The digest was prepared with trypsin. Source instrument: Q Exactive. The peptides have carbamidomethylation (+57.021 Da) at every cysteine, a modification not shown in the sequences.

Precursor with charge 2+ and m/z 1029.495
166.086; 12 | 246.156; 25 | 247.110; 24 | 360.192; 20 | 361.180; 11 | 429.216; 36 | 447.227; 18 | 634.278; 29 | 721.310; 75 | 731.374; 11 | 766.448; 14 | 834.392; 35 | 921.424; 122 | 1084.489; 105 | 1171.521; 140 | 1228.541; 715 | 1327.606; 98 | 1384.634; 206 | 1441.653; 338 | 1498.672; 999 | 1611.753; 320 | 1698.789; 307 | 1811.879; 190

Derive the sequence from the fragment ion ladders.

Precursor record: m/z 1029.495 | charge 2+ | neutral mass 2056.975 Da.

We read the y series from the C-terminus, starting from water plus a proton (19.018):
y2 246.156: +227.138 = a mass that would fit A + R, or L/I + N, or Q + V
y3 361.180: +115.024 = D
y? 634.278: +273.098 = a mass that would fit C(+57.02) + L/I, or S + W
y? 721.310: +87.032 = S
y? 834.392: +113.082 = L/I
y? 921.424: +87.032 = S
y? 1084.489: +163.065 = Y
y? 1171.521: +87.032 = S
y? 1228.541: +57.020 = G
y? 1327.606: +99.065 = V
y? 1384.634: +57.028 = G
y? 1441.653: +57.019 = G
y? 1498.672: +57.019 = G
y? 1611.753: +113.081 = L/I
y? 1698.789: +87.036 = S
y? 1811.879: +113.090 = L/I
End of the y ladder to MH+: 246.10 = a mass that would fit M(+15.99) + V

The b ladder begins at 1.007 (a proton) and is read from the N-terminus:
b2 247.110: +246.103 = a mass that would fit M(+15.99) + V
b3 360.192: +113.082 = L/I
b4 447.227: +87.035 = S
b? 731.374: +284.147 = a mass that would fit F + H, or Q + R

From these steps alone: [246.103 Da]LSLGGGVGSYSLS[273.098 Da]D[227.138 Da]. Each L may be isoleucine.

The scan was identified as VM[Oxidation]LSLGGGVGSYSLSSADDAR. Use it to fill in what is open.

Gap 246.103 -> VM[Oxidation] (246.104)
Gap 273.098 -> SAD (273.096)
Gap 227.138 -> AR (227.138)
Peptide mass: 2056.974 Da (calculated).

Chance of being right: 99%
What each peak is: 246.156 is y2, 247.110 is b2, 360.192 is b3, 361.180 is y3, 429.216 is b4-H2O, 447.227 is b4, 634.278 is y6, 721.310 is y7, 731.374 is b8, 766.448 is b9-CH4SO, 834.392 is y8, 921.424 is y9, 1084.489 is y10, 1171.521 is y11, 1228.541 is y12, 1327.606 is y13, 1384.634 is y14, 1441.653 is y15, 1498.672 is y16, 1611.753 is y17, 1698.789 is y18, 1811.879 is y19